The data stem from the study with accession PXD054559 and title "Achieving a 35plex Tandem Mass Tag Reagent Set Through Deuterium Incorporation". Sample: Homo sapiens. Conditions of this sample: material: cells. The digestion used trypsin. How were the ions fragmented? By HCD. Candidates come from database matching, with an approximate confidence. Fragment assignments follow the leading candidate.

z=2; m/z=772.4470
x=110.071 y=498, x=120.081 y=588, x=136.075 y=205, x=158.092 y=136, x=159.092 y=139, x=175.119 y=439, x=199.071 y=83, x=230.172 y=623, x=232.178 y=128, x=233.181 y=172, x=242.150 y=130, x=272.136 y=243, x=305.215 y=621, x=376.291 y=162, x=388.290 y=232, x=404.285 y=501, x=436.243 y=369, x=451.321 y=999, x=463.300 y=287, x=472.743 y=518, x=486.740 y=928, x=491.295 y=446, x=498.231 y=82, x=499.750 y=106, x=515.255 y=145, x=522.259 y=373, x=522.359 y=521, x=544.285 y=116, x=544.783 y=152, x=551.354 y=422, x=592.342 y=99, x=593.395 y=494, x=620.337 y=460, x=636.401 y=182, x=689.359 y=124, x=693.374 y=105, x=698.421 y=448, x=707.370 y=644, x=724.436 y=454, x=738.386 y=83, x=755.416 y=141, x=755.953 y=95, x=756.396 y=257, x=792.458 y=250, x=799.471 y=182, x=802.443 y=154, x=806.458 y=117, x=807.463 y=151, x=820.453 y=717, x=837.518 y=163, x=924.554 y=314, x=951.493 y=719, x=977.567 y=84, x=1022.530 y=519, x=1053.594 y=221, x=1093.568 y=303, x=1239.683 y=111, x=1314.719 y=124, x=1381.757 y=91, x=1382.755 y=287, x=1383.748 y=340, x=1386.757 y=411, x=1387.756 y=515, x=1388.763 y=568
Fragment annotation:
y1 +K(+304.21) 451.32
y2 +A 522.36
y3 +A 593.40
y4 +M 724.44
y5 +L 837.52
y6 +S 924.55
y7 +E 1053.59
b1 +(+304.21)-W 491.30
b2 +E 620.34
b3 +S 707.37
b4 +L 820.45
b5 +M 951.49
b6 +A 1022.53
b7 +A 1093.57
b3-H2O 689.36
b4-H2O 802.44
a1 463.30
a2 592.34
a4 792.46
Imm-W 159.09
cleaved tag 305.22
Likeliest peptide: (+304.21)-WESLMAAK(+304.21) [0.99]
Modifications: a TMTpro tag on the N-terminus and a TMTpro tag on K8; Formula: C58[13C]14H116N12[15N]4O18S; Calculated mass: 1542.8725 Da; Error: +4.5 ppm; Intensity explained: 43%; Bonds covered: 7 of 7; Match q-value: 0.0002; Precursor neutral mass: 1542.879 Da; Order taken from the database: none